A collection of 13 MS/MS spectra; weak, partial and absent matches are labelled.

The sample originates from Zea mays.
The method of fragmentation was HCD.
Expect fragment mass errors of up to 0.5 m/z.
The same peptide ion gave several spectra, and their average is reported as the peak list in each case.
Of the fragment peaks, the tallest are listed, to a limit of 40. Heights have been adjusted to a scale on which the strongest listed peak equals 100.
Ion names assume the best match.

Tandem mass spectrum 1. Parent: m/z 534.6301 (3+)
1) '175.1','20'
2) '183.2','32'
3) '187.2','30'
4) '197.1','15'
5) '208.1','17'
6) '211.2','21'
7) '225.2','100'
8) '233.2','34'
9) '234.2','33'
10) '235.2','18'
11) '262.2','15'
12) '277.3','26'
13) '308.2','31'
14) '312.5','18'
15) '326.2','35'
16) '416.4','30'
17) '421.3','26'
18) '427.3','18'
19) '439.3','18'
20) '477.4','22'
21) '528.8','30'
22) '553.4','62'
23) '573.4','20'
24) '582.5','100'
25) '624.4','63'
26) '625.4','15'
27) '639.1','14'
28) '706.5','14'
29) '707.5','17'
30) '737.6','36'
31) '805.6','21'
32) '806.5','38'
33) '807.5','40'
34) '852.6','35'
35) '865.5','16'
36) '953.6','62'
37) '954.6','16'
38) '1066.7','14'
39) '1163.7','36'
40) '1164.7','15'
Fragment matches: y1 +R = 175.1, y3 +QL = 416.4, y4 +H = 553.4, y4++ = 277.3, y5 +A = 624.4, y6 +L = 737.6, y7 +D = 852.6, y8 +T = 953.6, y8++ = 477.4, y9 +L = 1066.7, y10 +P = 1163.7, y10++ = 582.5, y11++ +I = 639.1, b2 +SH = 225.2, b3 +T = 326.2, b4 +I = 439.3, b8 = 865.5, y10-H2O++ = 573.4, b3-H2O = 308.2, b4-H2O = 421.3, a2 = 197.1, parent-H2O+++ = 528.8, y5 iso1 = 625.4, y8 iso1 = 954.6, y10 iso1 = 1164.7
Proposed sequence: SHTIPLTDLAHQLR (high)
Bond coverage: 11 of 13 | Residues the ladder does not order: S1-H2, Q12-L13

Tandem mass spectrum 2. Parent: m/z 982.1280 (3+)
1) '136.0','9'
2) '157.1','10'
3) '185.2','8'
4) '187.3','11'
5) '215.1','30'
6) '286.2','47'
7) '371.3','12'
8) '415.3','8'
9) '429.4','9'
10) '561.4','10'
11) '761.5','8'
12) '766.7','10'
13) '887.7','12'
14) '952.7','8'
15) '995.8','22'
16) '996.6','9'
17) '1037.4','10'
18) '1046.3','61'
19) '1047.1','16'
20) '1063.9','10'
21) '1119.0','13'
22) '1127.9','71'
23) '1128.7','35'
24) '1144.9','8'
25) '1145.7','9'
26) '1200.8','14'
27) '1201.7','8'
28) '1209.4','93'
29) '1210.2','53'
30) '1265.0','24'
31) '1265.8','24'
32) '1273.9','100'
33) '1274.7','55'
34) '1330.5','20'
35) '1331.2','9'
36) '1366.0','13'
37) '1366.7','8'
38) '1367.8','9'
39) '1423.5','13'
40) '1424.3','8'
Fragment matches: y4 = 561.4, y6 +AE = 761.5, y12++ = 766.7, y14++ +IE = 887.7, y16++ +SE = 995.8, y17++ +T = 1046.3, y19++ +YY = 1209.4, y20++ +E = 1273.9, y21++ +I = 1330.5, y22++ +A = 1366.0, y23++ +D = 1423.5, b2 +VD = 215.1, b3 +A = 286.2, y3-NH3 = 415.3, y17-NH3++ or y17-H2O++ = 1037.4, y18++ or b19++ = 1127.9, Y immonium = 136.0
Proposed sequence: VDAIEYYTSEIERIENEEAEEREK (high)
Bond coverage: 11 of 23 | Residues the ladder does not order: S9-E10, I11-E12, R13-E18, A19-E20, E21-K24

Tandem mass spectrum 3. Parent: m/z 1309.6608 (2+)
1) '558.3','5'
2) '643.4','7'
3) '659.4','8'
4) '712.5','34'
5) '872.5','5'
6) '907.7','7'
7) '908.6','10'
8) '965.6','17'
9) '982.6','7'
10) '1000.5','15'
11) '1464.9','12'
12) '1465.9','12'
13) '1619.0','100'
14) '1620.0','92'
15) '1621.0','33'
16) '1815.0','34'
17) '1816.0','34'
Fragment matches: y7 = 712.5, y9 +PV = 908.6, y10 +G = 965.6, y15 = 1464.9, y17 +PG = 1619.0, y19 +PV = 1815.0, b9 = 1000.5, b5-NH3 = 558.3, b6-NH3 = 659.4, b9-H2O = 982.6, y15 iso1 = 1465.9, y17 iso1 = 1620.0, y19 iso1 = 1816.0
Proposed sequence: SC(cam)AQQTQPVPGPAYPAGPVPAQAAVR (low)

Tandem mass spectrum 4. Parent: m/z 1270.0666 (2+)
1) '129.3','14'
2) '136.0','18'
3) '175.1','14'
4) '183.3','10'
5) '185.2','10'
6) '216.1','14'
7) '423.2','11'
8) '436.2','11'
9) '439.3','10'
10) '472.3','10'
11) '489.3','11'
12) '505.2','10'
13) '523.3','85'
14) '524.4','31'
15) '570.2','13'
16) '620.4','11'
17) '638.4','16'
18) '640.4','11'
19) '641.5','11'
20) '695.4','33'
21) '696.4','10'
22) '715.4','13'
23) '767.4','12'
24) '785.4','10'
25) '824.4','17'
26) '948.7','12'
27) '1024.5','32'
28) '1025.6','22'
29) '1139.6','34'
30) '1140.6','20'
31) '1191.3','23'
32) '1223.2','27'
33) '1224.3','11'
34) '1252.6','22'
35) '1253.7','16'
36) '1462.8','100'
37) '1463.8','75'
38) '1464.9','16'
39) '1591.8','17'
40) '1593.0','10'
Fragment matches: y1 +R = 175.1, y4 +GFG = 436.2, y5 +S = 523.3, y6 +N(deam) = 638.4, y7 +G = 695.4, y8 +E = 824.4, y10 +SL = 1024.5, y11 +D = 1139.6, y12 +L = 1252.6, y14 +PL = 1462.8, y15 +E = 1591.8, b3 +SGA = 216.1, b8 = 785.4, y5-H2O = 505.2, y6-H2O = 620.4, b6-H2O = 489.3, b8-H2O = 767.4, y5 iso1 = 524.4, y7 iso1 = 696.4, y10 iso1 = 1025.6, y11 iso1 = 1140.6, y12 iso1 = 1253.7, y14 iso1 = 1463.8, y15 iso1 = 1593.0
Proposed sequence: SGAFGSYDYEPLLDSLEGN(deam)SGFGR (high)
Bond coverage: 13 of 23 | Residues the ladder does not order: S1-A3, F4-D8, P11-L12, S15-L16, G21-G23

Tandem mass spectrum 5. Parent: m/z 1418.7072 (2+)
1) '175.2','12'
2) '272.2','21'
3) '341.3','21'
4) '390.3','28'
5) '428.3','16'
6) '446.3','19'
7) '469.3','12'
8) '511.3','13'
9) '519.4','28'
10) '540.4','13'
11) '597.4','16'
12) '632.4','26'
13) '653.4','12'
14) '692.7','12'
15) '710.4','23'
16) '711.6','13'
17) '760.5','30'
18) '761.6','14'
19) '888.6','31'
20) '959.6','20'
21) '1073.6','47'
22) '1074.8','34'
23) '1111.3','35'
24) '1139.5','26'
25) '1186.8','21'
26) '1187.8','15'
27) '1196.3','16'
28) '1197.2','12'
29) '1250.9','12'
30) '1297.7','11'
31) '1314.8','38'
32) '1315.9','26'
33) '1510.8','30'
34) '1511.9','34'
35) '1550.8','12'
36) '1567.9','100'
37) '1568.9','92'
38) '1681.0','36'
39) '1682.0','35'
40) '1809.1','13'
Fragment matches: y3 +NTR = 390.3, y4 +E = 519.4, y5 +L = 632.4, y6 +Q = 760.5, y7 +Q = 888.6, y8 +A = 959.6, y9 +N = 1073.6, y10 +L = 1186.8, y11 +Q = 1314.8, y13 +PV = 1510.8, y14 +G = 1567.9, y15 +L = 1681.0, y16 +Q = 1809.1, y20++ = 1111.3, y22++ +IG = 1196.3, b5 = 446.3, y11-NH3 = 1297.7, y14-NH3 = 1550.8, b5-H2O = 428.3, b12-NH3 = 1139.5, y1 or b2 = 175.2, y6 iso1 = 761.6, y9 iso1 = 1074.8, y10 iso1 = 1187.8, y11 iso1 = 1315.9, y13 iso1 = 1511.9, y14 iso1 = 1568.9, y15 iso1 = 1682.0
Proposed sequence: SSAEAIGPQ(deam)DAQLGPVQLNAQQLENTR (medium); alternatively SSAEAIGPQDAQ(deam)LGPVQLNAQQLENTR (very low); alternatively SSAEAIGPQDAQLGPVQ(deam)LNAQQLENTR (very low)
Too few site-determining ions to place the modification firmly.

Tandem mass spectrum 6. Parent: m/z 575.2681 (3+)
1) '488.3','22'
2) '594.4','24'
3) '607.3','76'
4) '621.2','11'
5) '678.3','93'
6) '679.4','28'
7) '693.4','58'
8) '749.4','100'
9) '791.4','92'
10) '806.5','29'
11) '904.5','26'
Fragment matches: y5 = 607.3, y6 +A = 678.3, y7 +A = 749.4, b8 = 791.4, b9 +L = 904.5, b10++ +A = 488.3, b8-H3PO4 = 693.4, b9-H3PO4 = 806.5, a6 = 621.2, y6 iso1 = 679.4
Proposed sequence: VPS(ph)GDLAALAAAESSER (fairly high)
Bond coverage: 5 of 16 | Residues the ladder does not order: V1-A8, E13-R17

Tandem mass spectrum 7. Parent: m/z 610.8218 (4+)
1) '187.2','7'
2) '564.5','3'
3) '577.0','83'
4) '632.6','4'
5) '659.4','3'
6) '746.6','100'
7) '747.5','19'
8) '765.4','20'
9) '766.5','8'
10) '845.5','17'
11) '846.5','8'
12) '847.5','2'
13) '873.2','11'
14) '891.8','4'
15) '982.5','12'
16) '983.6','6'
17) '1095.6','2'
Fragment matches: y7 = 765.4, y17++ = 891.8, b5 = 659.4, b7 +AD = 845.5, b8 +H = 982.5, b9 +I = 1095.6, b10++ +G = 577.0, b13++ +LLL = 746.6, b16-H2O++ = 873.2, y7 iso1 = 766.5, b7 iso1 = 846.5, b8 iso1 = 983.6
Proposed sequence: RMEIEADHIGLLLLASAGYDPR (fairly high)
Bond coverage: 7 of 21 | Residues the ladder does not order: R1-E5, A6-D7, L14-A15, S16-R22

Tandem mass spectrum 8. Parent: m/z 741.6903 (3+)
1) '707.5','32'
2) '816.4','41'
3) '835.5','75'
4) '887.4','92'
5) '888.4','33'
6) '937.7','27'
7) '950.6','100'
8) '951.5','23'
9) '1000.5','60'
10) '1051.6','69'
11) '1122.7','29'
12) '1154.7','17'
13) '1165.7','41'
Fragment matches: y7 = 835.5, y8 +D = 950.6, y9 +T = 1051.6, y10 +A = 1122.7, b7 = 816.4, b8 +A = 887.4, b9 +L = 1000.5, b8 iso1 = 888.4, y8 iso1 = 951.5
Proposed sequence: SEFDHAEALTATDEFTLAVR (fairly high)
Bond coverage: 7 of 19 | Residues the ladder does not order: S1-E7, E14-R20

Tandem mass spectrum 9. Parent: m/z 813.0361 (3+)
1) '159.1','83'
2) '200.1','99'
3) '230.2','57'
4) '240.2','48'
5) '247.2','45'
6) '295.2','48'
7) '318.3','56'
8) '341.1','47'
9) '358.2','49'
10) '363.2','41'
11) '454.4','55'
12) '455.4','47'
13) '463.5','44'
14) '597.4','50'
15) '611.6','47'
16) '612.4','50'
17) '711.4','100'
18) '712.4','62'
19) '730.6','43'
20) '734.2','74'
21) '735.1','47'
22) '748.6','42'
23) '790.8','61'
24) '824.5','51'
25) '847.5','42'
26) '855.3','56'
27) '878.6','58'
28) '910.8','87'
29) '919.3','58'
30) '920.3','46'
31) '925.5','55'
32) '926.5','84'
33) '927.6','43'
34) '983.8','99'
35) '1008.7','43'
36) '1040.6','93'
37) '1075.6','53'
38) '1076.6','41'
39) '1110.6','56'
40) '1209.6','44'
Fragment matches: y3 +TSR = 363.2, y5 +AY = 597.4, y6 +N(deam) = 712.4, y11++ = 612.4, y13++ +ED = 734.2, y14++ +I = 790.8, y16++ +QE = 919.3, y17++ +E = 983.8, y18++ +L = 1040.6, b2 +SA = 159.1, b3 +A = 230.2, b4 +Q = 358.2, b7-NH3 = 711.4
Proposed sequence: SAAQLEQEIEDM(ox)GGHLN(deam)AYTSR (medium); alternatively SAAQLEQ(deam)EIEDM(ox)GGHLNAYTSR (very low)
Too few site-determining ions to place the modification firmly.

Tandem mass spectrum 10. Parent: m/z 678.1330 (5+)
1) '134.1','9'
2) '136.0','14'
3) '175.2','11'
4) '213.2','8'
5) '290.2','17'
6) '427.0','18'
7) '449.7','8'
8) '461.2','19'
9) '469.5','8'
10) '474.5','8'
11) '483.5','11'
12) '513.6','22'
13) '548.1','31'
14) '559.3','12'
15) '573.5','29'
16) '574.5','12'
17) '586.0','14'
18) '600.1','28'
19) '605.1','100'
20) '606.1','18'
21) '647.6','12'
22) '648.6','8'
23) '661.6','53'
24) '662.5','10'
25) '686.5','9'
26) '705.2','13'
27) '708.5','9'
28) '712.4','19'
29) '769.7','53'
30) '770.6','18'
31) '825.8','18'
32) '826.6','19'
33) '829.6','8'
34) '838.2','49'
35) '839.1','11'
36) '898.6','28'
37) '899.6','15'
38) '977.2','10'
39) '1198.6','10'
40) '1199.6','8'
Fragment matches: y1 +R = 175.2, y2 +D = 290.2, y6 = 712.4, y14++ = 838.2, y14+++ = 559.3, y16++ +YD = 977.2, b6 = 708.5, b8++ +GS = 427.0, b9++ +I = 483.5, b10++ +E = 548.1, b11++ +N = 605.1, b12++ +L = 661.6, b9-H2O++ = 474.5, Y immonium = 136.0
Proposed sequence: RLTSLHGSIENLIYDPEQNDEHIGHLDDR (fairly high)
Bond coverage: 11 of 28 | Residues the ladder does not order: R1-H6, G7-S8, Y14-D15, P16-I23, G24-D27

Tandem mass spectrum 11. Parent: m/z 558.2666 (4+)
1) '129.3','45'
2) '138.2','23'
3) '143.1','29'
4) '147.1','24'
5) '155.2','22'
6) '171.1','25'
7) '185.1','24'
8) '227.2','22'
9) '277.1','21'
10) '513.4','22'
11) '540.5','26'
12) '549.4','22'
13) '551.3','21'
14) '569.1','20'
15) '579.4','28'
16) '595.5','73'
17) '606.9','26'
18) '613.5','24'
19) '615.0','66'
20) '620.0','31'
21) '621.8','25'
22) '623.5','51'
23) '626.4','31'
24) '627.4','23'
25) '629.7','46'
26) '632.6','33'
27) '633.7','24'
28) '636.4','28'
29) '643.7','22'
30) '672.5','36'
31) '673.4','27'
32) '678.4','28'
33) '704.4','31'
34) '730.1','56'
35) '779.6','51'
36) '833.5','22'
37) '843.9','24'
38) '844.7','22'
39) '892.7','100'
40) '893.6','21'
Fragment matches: y1 +K = 147.1, y6 = 678.4, y10++ = 579.4, y11++ +A = 615.0, y12++ +D = 672.5, y13++ +D = 730.1, y14++ +V = 779.6, y15++ +E = 843.9, y16++ +P = 892.7, y16+++ = 595.5, b2 +VA = 171.1, y2-NH3 = 277.1, a2 = 143.1
Proposed sequence: VAM(ox)EPEVDDAGERHPSVTFK (high)
Bond coverage: 10 of 19 | Residues the ladder does not order: V1-A2, M3-E4, G11-H14, P15-F19

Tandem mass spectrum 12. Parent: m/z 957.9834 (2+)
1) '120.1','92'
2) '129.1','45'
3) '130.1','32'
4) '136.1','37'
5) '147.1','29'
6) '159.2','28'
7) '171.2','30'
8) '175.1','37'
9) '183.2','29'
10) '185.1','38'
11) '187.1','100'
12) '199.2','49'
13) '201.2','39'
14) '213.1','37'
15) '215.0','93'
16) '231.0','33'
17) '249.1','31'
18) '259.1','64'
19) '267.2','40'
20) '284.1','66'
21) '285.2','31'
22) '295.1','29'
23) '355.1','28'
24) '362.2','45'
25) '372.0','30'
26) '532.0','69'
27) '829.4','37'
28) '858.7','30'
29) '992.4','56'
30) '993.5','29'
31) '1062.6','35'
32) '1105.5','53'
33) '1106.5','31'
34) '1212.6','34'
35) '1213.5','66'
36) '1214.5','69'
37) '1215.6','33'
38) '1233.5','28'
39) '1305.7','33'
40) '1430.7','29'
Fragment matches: y1 +K = 147.1, y2 +H = 284.1, y7 = 829.4, y8 +Y = 992.4, y9 +L = 1105.5, y11 +SL = 1305.7, b2 +TL = 215.0, b3 +F = 362.2, y1-H2O = 129.1, y2-NH3 = 267.2, a2 = 187.1, F immonium = 120.1, Y immonium = 136.1, y8 iso1 = 993.5, y9 iso1 = 1106.5
Proposed sequence: TLFFTSLLYNNTTDHK (high)
Bond coverage: 8 of 15 | Residues the ladder does not order: T1-L2, F4-T5, S6-L7, N10-D14

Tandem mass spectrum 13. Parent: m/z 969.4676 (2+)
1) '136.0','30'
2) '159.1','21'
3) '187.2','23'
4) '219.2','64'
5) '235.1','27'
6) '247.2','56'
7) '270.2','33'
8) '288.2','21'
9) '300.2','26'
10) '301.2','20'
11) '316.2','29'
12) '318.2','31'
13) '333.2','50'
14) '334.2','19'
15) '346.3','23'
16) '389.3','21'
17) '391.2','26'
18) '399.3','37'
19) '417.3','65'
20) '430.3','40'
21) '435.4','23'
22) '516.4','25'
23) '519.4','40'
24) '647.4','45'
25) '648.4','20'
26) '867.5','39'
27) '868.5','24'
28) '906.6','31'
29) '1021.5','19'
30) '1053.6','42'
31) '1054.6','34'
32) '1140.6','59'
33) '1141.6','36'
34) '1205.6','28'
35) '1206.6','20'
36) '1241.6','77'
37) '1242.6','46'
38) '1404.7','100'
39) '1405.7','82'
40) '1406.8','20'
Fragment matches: y2 +WK = 333.2, y4 +SV = 519.4, y6 +GA = 647.4, y8 +GY = 867.5, y10 +GE = 1053.6, y11 +S = 1140.6, y12 +T = 1241.6, y13 +Y = 1404.7, b2 +VF = 247.2, b3 +S = 334.2, b4 +T = 435.4, b4-H2O = 417.3, b5-H2O = 516.4, a2 = 219.2, b3-H2O or y2-NH3 = 316.2, Y immonium = 136.0, W immonium = 159.1, y6 iso1 = 648.4, y8 iso1 = 868.5, y10 iso1 = 1054.6, y11 iso1 = 1141.6, y12 iso1 = 1242.6, y13 iso1 = 1405.7
Proposed sequence: VFSTVYTSGEGYGASVWK (high)
Bond coverage: 11 of 17 | Residues the ladder does not order: V1-F2, G9-E10, G11-Y12, G13-A14, S15-V16, W17-K18